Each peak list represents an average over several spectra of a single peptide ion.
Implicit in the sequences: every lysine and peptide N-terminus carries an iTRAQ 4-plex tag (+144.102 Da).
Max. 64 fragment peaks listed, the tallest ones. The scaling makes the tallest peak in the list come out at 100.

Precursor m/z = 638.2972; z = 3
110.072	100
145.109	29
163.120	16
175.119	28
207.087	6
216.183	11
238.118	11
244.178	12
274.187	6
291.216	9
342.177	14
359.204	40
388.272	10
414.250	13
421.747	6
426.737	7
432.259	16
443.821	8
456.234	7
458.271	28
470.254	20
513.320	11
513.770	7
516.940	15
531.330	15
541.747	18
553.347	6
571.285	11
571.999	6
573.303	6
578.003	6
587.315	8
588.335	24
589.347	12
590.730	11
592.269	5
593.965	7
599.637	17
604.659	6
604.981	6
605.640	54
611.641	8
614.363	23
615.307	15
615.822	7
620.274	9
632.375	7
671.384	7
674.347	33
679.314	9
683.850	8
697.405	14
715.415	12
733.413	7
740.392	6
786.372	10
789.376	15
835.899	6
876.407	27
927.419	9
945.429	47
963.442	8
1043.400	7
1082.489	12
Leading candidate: VSTVTTHS[Phospho]SDSEVPSR [near certain, 98%]
Modifications: phosphorylation on S8; Share of listed intensity explained: 68%; Bonds covered: 12 of 15; Taxon: Mus musculus; Order not fixed by the main ion series: S2-T3, T6-H7, P14-S15
Peaks accounted for:
ion	m/z
y(1) +R	175.119
y(3) +PS	359.204
y(4) +V	458.271
y(5) +E	587.315
y(6) +S	674.347
y(7) +D	789.376
y(8) +S	876.407
y(9) +S[Phospho]	1043.400
b(1) +V	244.178
b(3) +ST	432.259
b(4) +V	531.330
b(5) +T	632.375
b(10) 2+	620.274
y(3)-NH3	342.177
y(9)-H3PO4	945.429
y(10)-H3PO4	1082.489
y(10)-H3PO4 2+	541.747
y(11)-H3PO4 2+	592.269
y(15)-H3PO4 2+	786.372
b(3)-H2O	414.250
b(4)-H2O	513.320
b(5)-H2O	614.363
b(6)-H2O	715.415
b(7)-H2O 2+	426.737
b(8)-H3PO4 2+	470.254
b(9)-H3PO4 2+	513.770
b(10)-H3PO4 2+	571.285
a(1)	216.183
prec-H3PO4 3+	605.640
imm H	110.072
cleaved tag	145.109

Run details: Origin (species): Mus musculus. Tandem mass spectra were obtained by HCD.